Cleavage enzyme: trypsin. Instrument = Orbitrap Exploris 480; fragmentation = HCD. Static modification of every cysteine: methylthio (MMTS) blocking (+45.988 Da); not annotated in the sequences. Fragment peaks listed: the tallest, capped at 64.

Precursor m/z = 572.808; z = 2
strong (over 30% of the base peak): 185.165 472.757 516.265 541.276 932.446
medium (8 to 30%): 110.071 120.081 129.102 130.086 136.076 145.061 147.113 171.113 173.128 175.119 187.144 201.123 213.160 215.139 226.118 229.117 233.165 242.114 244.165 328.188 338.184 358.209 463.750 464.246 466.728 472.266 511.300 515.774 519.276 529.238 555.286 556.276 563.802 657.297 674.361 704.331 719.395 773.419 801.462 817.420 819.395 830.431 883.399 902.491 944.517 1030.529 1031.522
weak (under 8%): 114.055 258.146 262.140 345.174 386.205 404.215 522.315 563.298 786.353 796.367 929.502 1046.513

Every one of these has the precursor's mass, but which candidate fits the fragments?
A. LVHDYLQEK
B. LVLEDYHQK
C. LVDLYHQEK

C - LVDLYHQEK. In terms of matched b and y ions, the counts are 7 for A, 6 for B and 11 for C.

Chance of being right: 99%
What each peak is: 147.113 -> y1; 404.215 -> y3; 541.276 -> y4; 704.331 -> y5; 817.420 -> y6; 932.446 -> y7; 466.728 -> y7++; 1031.522 -> y8; 516.265 -> y8++; 213.160 -> b2; 328.188 -> b3; 129.102 -> y1-H2O; 130.086 -> y1-NH3; 258.146 -> y2-H2O; 386.205 -> y3-H2O; 185.165 -> a2; 563.802 -> precursor-H2O++; 201.123 -> int(DL-CO); 229.117 -> int(DL); 529.238 -> int(DLYH); 110.071 -> immonium H; 136.076 -> immonium Y